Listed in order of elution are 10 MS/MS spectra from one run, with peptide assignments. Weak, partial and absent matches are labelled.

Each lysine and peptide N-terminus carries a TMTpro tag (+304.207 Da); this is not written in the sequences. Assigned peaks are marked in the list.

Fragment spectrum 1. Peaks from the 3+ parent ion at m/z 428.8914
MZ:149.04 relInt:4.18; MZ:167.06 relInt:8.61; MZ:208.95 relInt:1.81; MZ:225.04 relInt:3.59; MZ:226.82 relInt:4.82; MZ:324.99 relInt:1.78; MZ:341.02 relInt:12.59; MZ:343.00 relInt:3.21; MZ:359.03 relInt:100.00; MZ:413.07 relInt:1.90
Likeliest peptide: no confident match

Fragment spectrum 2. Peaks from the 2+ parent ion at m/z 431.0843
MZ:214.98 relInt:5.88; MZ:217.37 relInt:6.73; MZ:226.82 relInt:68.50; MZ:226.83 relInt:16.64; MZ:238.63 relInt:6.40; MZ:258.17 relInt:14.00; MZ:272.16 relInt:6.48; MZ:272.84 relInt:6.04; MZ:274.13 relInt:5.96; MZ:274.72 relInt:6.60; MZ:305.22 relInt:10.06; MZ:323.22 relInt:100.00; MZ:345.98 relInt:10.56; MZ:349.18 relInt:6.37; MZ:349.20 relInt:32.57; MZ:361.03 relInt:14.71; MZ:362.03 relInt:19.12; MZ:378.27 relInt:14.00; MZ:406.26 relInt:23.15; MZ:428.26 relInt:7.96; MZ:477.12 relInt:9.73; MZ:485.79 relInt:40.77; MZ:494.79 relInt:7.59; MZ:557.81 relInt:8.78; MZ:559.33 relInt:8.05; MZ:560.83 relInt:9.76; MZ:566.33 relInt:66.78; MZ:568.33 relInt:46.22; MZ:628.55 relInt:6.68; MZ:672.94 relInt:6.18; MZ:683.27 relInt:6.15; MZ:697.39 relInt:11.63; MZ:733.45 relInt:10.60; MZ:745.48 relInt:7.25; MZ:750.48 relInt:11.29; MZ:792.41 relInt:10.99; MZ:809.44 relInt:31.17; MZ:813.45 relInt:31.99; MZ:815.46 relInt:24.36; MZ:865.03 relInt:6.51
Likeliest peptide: no reliable match

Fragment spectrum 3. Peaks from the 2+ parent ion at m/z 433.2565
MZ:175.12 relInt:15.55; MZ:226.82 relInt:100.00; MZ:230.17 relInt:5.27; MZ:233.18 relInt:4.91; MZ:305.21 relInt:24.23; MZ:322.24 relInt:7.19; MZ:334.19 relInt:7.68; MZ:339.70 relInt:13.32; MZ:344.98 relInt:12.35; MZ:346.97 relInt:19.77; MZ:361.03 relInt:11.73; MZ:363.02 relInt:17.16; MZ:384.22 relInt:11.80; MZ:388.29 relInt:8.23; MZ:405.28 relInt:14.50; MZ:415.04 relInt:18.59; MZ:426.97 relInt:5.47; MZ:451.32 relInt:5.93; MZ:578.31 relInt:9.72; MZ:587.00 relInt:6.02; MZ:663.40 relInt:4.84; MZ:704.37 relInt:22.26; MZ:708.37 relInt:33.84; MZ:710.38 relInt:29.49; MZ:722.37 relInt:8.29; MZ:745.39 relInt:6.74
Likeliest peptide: no reliable match

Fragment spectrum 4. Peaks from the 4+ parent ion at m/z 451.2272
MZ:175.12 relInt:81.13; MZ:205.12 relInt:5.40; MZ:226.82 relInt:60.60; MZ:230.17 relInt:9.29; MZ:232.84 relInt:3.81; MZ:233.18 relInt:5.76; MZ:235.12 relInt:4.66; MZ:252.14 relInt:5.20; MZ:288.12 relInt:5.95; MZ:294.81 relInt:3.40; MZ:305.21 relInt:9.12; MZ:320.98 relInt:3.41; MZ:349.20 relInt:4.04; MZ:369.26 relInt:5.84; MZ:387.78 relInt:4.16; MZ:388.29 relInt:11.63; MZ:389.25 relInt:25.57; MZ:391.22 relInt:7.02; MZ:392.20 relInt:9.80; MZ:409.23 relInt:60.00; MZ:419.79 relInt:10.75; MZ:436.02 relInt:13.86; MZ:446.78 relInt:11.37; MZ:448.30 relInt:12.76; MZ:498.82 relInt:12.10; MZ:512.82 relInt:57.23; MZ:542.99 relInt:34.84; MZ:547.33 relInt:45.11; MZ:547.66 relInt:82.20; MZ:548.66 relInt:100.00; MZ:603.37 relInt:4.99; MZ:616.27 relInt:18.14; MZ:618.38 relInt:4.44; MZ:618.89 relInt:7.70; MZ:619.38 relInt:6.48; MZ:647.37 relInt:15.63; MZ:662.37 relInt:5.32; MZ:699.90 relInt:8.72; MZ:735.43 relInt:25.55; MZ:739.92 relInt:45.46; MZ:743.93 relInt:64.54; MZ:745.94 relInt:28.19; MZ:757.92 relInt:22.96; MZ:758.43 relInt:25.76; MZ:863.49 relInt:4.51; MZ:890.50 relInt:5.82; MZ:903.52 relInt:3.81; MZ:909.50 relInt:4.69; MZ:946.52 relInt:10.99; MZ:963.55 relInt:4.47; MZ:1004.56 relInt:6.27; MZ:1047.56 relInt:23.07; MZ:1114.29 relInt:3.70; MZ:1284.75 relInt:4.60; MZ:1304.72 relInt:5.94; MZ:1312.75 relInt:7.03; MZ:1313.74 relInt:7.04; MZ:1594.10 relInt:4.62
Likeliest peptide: no confident match

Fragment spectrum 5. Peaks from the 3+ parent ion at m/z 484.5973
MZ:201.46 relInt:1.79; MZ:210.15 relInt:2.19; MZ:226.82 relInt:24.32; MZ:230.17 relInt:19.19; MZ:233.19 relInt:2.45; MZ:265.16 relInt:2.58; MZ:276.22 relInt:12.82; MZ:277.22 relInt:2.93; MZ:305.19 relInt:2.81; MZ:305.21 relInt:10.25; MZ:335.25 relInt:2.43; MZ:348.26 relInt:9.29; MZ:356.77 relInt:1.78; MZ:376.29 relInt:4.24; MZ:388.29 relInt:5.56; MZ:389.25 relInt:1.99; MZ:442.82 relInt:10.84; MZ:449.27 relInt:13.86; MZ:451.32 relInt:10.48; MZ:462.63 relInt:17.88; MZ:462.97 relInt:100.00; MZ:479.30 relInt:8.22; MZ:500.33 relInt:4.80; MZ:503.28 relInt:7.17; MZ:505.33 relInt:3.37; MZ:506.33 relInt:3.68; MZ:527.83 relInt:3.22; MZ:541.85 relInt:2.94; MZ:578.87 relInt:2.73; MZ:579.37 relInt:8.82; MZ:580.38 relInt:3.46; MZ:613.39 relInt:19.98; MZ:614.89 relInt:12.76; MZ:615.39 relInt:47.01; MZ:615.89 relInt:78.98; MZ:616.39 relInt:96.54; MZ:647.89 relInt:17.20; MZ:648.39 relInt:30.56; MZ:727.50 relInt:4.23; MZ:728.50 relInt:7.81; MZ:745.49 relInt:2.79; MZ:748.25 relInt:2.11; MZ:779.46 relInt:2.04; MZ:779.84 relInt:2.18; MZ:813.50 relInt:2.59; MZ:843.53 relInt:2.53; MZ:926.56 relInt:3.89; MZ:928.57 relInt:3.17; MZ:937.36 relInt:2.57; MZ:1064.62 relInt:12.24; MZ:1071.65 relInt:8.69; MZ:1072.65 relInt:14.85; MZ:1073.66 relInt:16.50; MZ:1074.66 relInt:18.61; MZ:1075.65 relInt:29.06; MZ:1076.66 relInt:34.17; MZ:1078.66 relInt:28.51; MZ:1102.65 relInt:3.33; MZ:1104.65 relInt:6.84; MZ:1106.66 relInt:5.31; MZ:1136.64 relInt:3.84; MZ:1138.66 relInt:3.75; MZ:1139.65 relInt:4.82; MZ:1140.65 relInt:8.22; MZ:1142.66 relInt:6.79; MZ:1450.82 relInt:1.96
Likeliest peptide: unassigned

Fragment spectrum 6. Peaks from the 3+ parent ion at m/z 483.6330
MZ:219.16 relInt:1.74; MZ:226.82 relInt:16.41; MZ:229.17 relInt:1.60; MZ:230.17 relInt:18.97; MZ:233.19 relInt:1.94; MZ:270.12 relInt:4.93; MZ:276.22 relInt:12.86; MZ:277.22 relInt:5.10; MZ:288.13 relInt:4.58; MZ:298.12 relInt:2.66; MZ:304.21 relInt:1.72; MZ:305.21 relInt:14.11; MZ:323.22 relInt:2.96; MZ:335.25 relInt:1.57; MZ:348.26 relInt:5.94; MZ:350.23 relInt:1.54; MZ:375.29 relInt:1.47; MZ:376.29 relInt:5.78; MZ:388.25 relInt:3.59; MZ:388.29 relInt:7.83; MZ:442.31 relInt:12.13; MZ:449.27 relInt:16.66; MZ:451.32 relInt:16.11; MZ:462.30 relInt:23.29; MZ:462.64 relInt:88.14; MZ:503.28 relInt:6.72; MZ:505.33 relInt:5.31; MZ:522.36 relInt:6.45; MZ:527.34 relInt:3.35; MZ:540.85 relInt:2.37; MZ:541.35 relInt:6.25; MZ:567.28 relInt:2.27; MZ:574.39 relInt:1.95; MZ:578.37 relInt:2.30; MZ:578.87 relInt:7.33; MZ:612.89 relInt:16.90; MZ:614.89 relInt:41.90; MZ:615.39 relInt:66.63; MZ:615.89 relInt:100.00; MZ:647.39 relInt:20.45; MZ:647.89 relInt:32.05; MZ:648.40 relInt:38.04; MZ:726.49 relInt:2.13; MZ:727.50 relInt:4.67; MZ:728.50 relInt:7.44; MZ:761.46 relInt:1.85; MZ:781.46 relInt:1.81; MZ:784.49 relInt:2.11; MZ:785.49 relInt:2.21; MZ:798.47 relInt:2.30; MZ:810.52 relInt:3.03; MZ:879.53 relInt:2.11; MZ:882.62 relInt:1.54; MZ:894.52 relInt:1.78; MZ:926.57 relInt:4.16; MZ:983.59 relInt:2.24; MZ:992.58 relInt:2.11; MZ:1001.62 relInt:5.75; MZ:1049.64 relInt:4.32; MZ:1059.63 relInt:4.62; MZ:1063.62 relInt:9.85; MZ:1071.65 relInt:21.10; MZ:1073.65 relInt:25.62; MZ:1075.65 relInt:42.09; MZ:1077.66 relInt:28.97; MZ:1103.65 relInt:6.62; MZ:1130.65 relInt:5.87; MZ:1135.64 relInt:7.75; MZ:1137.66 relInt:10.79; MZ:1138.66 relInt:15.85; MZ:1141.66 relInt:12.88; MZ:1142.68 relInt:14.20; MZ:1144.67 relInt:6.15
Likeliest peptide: no reliable match

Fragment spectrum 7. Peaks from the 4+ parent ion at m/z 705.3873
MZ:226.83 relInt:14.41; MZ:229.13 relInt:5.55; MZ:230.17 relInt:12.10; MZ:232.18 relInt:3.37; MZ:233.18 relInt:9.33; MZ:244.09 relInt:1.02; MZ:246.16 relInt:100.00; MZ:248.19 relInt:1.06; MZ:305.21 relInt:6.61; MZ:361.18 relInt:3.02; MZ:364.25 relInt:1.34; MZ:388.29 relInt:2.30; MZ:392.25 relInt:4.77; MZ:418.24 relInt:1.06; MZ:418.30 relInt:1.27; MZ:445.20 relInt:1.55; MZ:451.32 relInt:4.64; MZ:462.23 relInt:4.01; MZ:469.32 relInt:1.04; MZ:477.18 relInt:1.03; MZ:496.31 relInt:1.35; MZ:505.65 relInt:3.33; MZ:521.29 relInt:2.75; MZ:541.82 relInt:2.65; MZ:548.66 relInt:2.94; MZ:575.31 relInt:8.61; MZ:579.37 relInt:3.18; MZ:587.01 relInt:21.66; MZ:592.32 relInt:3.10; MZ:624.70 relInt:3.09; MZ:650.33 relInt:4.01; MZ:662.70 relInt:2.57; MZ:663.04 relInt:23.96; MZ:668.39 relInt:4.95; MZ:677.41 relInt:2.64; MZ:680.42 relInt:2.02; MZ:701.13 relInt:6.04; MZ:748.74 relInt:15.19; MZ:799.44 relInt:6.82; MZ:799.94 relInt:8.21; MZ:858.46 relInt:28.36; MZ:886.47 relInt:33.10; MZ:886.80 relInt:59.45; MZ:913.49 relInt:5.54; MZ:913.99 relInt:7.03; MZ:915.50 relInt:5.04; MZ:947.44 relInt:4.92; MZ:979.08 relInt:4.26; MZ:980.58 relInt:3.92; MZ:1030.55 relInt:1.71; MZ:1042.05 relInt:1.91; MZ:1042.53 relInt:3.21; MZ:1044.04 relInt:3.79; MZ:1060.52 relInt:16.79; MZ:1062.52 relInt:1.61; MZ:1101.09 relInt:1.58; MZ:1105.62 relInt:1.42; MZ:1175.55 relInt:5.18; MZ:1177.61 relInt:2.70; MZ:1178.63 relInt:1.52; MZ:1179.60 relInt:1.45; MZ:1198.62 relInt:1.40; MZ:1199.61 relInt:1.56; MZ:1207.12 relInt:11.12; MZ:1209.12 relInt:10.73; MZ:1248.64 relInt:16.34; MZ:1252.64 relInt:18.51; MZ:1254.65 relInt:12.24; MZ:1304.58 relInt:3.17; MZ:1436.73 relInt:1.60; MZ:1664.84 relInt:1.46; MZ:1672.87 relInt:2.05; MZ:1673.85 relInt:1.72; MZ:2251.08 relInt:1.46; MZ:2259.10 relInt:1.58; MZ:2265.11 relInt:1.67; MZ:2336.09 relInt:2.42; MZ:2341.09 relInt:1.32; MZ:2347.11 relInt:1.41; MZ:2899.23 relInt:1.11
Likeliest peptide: no peptide assigned

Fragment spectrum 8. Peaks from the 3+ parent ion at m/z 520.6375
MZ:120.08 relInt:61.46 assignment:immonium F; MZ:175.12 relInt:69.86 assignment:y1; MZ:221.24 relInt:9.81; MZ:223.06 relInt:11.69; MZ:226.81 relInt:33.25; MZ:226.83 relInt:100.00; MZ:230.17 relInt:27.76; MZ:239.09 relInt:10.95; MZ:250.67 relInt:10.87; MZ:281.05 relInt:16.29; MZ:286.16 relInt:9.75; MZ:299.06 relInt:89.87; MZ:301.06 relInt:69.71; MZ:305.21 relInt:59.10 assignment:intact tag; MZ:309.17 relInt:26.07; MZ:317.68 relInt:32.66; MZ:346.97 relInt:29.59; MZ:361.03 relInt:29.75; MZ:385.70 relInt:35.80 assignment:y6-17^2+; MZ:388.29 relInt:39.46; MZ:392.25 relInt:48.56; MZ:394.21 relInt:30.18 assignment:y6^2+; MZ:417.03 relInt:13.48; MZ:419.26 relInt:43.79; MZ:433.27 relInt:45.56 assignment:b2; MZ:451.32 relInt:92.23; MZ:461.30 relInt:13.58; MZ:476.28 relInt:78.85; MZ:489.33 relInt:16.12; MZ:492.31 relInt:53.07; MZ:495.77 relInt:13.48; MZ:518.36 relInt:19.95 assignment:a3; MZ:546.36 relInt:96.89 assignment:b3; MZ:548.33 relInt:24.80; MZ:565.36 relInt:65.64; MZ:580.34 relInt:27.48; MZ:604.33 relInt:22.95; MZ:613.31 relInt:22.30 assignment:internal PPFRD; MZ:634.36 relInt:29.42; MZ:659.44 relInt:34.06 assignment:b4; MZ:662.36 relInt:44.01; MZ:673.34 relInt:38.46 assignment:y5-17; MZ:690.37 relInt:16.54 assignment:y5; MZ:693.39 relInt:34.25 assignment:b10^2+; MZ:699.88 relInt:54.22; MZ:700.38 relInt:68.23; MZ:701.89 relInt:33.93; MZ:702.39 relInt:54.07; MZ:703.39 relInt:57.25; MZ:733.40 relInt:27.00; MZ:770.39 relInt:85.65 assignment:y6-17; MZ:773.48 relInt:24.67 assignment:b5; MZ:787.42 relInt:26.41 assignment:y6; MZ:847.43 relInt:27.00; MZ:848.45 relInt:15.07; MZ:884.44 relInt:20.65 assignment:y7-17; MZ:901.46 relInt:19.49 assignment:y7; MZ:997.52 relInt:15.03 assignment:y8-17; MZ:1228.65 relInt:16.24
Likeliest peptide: AGLLNPPFRDR (confidence 90%)
Molecular formula: C64[13C]7H115N19[15N]2O18
Protein: Holliday junction branch migration complex subunit RuvB (ruvB, P61529)
Position in protein: 161-171

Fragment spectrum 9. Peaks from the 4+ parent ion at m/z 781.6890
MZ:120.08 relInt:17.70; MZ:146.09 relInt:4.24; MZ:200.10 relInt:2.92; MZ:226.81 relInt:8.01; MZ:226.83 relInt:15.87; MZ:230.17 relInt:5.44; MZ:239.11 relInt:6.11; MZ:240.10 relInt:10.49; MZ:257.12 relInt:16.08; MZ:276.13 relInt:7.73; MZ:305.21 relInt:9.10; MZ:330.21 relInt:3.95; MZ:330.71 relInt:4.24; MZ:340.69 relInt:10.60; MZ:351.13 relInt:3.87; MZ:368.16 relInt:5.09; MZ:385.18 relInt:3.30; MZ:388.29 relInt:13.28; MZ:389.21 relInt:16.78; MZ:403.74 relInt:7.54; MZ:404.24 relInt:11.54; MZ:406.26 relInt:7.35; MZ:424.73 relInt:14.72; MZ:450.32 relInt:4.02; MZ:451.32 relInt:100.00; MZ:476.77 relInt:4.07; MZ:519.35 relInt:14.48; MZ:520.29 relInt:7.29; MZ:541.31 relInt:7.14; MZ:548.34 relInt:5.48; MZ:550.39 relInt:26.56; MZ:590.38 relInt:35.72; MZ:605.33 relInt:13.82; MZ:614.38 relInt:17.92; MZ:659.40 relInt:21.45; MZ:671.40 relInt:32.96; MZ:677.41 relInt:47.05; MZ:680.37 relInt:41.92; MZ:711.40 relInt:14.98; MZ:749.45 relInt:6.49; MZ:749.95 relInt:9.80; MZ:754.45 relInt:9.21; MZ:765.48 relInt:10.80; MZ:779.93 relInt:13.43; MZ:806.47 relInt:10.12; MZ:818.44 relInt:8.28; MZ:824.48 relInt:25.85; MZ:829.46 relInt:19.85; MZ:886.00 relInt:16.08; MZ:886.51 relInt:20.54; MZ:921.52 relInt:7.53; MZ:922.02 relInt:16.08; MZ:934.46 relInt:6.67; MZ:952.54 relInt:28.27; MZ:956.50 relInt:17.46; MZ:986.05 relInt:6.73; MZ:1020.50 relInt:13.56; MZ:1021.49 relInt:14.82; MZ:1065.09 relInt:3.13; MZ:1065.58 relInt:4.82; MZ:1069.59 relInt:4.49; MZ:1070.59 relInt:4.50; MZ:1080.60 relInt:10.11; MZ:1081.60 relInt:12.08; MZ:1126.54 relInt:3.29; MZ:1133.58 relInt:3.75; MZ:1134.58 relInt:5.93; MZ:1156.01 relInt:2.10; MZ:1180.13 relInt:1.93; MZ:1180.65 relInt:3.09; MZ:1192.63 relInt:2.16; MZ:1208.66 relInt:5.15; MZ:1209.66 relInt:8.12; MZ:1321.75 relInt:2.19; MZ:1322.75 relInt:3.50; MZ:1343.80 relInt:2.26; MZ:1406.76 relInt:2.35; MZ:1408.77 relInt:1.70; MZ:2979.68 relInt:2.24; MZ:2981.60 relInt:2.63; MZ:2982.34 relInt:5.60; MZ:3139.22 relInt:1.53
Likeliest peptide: no reliable match
A peptide near this m/z would explain some peaks: TIASFQQQLSDM[Oxidation]GYK (3+, m/z 781.08): y1 at 451.32; b2 at 519.35; b3 at 590.38; y2 at 614.38; y3 at 671.40; b4 at 677.41; y4 at 818.44; b5 at 824.48; b6 at 952.54; y6 at 1020.50; b7 at 1080.60; y7 at 1133.58; b8 at 1208.66; b9 at 1321.75; b10 at 1408.77

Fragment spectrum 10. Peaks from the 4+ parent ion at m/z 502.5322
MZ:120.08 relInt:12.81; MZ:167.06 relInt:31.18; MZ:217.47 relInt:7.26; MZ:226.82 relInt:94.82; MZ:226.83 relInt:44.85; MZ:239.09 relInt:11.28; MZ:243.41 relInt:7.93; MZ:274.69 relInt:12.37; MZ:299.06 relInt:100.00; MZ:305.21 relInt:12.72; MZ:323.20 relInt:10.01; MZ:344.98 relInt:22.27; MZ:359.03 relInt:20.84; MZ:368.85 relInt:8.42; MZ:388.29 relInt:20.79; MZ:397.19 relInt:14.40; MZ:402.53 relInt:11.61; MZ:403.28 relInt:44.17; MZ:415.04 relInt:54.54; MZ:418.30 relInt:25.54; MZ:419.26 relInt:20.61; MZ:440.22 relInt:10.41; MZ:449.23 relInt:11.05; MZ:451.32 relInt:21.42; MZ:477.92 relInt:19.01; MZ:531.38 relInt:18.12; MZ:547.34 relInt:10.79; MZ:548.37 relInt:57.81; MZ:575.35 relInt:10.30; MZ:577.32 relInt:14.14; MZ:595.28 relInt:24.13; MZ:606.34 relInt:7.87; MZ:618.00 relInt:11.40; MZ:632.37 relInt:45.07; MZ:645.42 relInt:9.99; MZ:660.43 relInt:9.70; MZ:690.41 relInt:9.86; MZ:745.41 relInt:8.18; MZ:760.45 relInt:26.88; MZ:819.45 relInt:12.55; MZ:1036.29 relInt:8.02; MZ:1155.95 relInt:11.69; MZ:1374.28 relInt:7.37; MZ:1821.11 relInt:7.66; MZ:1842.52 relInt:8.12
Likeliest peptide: unknown

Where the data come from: The sample analysed here came from Bdellovibrio bacteriovorus HD100. Experimental condition: strain: HD100 and K-12 MG1655; material: cell pellet; genotype: wild type; medium: Ca/HEPES buffer. Digest: trypsin. MS/MS acquired on Orbitrap Fusion Lumos.